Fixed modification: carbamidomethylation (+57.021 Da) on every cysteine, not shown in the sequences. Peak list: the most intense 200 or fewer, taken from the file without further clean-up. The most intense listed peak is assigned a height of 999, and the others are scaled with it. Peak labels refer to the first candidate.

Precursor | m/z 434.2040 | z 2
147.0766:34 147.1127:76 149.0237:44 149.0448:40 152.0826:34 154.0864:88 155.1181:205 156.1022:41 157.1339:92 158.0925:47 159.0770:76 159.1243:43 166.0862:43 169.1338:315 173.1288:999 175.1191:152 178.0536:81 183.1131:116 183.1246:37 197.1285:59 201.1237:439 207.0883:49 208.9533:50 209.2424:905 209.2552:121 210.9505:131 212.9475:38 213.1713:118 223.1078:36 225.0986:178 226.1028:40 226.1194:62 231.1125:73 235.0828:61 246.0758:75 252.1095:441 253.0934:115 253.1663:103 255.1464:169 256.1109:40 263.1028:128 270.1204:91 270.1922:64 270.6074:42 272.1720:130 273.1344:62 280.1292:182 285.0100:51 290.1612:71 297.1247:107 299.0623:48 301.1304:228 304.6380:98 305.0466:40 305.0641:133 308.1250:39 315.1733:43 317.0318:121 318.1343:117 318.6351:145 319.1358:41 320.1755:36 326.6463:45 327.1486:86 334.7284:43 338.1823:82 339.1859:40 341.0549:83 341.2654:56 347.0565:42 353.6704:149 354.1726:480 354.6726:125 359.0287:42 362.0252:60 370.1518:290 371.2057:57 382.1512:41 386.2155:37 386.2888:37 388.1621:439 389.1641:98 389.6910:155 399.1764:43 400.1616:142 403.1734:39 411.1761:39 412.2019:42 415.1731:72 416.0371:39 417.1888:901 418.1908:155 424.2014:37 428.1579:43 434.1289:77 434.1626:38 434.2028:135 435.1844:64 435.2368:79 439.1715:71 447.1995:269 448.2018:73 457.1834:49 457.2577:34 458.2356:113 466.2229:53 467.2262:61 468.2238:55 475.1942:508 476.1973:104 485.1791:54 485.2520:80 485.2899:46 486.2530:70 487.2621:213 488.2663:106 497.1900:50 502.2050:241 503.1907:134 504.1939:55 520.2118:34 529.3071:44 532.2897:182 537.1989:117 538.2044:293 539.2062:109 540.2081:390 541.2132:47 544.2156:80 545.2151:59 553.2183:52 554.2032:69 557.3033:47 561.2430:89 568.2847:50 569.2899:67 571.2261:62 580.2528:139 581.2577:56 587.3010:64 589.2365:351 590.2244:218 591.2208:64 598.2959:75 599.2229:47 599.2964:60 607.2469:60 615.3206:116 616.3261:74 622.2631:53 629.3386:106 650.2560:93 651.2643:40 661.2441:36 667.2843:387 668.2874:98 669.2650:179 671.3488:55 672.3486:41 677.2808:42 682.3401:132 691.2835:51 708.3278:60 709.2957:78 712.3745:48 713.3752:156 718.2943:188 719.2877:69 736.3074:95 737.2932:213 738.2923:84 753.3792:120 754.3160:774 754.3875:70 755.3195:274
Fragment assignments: a2 = 173.1288; y3 = 417.1888; y6 = 754.3160; internal-SSYH = 475.1942; b2 = 201.1237; internal-SYH = 388.1621; y5 = 667.2843; internal-SYH-H2O = 370.1518; y6 isotope = 755.3195; internal-SYHN = 502.2050; y6-NH3 = 737.2932; y2 = 280.1292; y3 isotope = 418.1908; y3-NH3 = 400.1616; y4 = 580.2528; precursor++ = 434.2028; y2-NH3 = 263.1028; b2-H2O = 183.1131; internal-SSYH isotope = 476.1973; y5 isotope = 668.2874; internal-SYH isotope = 389.1641; y6-H2O = 736.3074; y5-NH3 = 650.2560; y6-NH3 isotope = 738.2923; internal-YHN = 415.1731; y4 isotope = 581.2577; y1 = 166.0862; y3-H2O = 399.1764; y5-NH3 isotope = 651.2643
Top candidate: LSSYHNF
Probability: 99%
Lower-ranked matches: none close
Modifications: none; Calculated mass: 866.3923 Da; Error: +1.4 ppm; Explained intensity: 34%; Backbone bonds with an ion: 6 of 6; Termini: one end was not made by the enzyme; Order taken from the database: none

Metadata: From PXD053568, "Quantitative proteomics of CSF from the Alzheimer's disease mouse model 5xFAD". The biological material was derived from Mus musculus. Sample conditions: material: cerebrospinal fluid. Digestion enzyme: trypsin. Recorded with HCD fragmentation (instrument: Q Exactive HF).